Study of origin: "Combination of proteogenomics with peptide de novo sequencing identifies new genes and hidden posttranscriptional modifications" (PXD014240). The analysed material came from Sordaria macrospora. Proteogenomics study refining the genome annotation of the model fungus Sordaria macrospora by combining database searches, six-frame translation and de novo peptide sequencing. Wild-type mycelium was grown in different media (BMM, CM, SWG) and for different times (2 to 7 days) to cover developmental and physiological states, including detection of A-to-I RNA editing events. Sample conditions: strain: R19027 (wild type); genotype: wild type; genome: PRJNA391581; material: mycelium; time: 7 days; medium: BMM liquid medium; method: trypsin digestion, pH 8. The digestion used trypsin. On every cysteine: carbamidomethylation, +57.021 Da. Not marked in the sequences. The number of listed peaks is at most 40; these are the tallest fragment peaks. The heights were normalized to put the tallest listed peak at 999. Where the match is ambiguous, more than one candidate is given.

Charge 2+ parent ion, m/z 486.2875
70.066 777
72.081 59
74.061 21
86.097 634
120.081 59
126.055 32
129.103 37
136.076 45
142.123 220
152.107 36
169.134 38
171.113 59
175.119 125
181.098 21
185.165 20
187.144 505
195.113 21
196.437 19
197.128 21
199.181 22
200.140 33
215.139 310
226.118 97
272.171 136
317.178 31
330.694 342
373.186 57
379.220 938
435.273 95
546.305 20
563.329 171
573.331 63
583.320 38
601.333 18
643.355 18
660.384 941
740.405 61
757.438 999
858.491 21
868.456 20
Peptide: ITPPQFLR
Estimated probability: 99%
Modified residues: none; Chemical formula: C46H74N12O11; Theoretical neutral mass: 970.5600 Da; Precursor mass error: +0.5 ppm; Cleavages seen: 6 of 7; Source protein: General negative regulator of transcription subunit 1 (SMACR_03402, A0A8S8ZQ14); Protein positions: 281-288; Species: Sordaria macrospora; Observed mass: 970.560 Da
Explained peaks: 175.119 [y1+ +R]; 435.273 [y3+ +FL]; 563.329 [y4+ +Q]; 660.384 [y5+ +P]; 330.694 [y5++]; 757.438 [y6+ +P]; 379.220 [y6++]; 858.491 [y7+ +T]; 215.139 [b2+ +IT]; 546.305 [y4-NH3+]; 643.355 [y5-NH3+]; 740.405 [y6-NH3+]; 197.128 [b2-H2O+]; 187.144 [a2+]; 195.113 [PP internal]; 226.118 [PQ internal]; 373.186 [PQF internal]; 583.320 [PPQFL internal]; 70.066 [Imm-P]; 74.061 [Imm-T]; 86.097 [Imm-L/I]; 120.081 [Imm-F]